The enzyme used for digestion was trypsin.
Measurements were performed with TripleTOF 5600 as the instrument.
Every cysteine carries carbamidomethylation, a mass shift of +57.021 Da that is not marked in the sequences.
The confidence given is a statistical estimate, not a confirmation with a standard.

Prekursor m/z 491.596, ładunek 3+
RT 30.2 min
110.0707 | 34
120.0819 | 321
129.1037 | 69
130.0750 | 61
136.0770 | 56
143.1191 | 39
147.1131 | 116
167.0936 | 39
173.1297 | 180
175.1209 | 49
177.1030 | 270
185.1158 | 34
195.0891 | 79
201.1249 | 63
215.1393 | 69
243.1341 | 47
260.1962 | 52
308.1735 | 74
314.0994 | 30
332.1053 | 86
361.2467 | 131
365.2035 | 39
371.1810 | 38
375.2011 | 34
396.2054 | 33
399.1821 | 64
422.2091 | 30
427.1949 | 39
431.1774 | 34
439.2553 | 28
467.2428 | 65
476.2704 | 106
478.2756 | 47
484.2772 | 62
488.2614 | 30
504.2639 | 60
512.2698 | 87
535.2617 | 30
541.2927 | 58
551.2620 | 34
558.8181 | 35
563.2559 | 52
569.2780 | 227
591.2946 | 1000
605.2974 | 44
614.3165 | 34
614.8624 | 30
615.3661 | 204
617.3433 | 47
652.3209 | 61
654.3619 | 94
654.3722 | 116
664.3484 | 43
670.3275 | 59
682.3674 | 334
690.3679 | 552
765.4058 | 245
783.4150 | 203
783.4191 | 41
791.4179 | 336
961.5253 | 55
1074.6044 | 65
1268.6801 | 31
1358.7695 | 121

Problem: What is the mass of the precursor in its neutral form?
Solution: First m/z − 1.00728, then × 3: 1471.766 Da.

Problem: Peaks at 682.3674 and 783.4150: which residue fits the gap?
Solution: The distance between the peaks is 101.0476, which fits the residue mass of threonine (T), 101.0477.

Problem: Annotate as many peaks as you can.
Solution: 147.1131 = y1 +K, 260.1962 = y2 +I, 361.2467 = y3 +T, 476.2704 = y4 +D, 591.2946 = y5 +D, 690.3679 = y6 +V, 791.4179 = y7 +T, 396.2054 = y7++, 961.5253 = y9 +GI, 1074.6044 = y10 +I, 1268.6801 = y12 +GH, 399.1821 = b4, 512.2698 = b5 +I, 569.2780 = b6 +G, 682.3674 = b7 +I, 783.4150 = b8 +T, 129.1037 = y1-H2O, 551.2620 = b6-H2O, 664.3484 = b7-H2O, 765.4058 = b8-H2O, 177.1030 = a2, 371.1810 = a4, 654.3722 = a7, 167.0936 = int(GH-CO), 173.1297 = int(TV-CO), 195.0891 = int(GH), 201.1249 = int(TV), 215.1393 = int(IT), 308.1735 = int(GHI), 431.1774 = int(TVDD), 110.0707 = immonium H, 120.0819 = immonium F

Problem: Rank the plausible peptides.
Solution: GFGHIGITVDDTIK [99%]

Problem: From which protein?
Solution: Lactoylglutathione lyase (E5676_scaffold609G00930, A0A5A7UE44), residues 167 to 180.

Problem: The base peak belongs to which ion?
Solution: That peak, m/z 591.2946, is y5: the last 5 residues (DDTIK), charge 1+.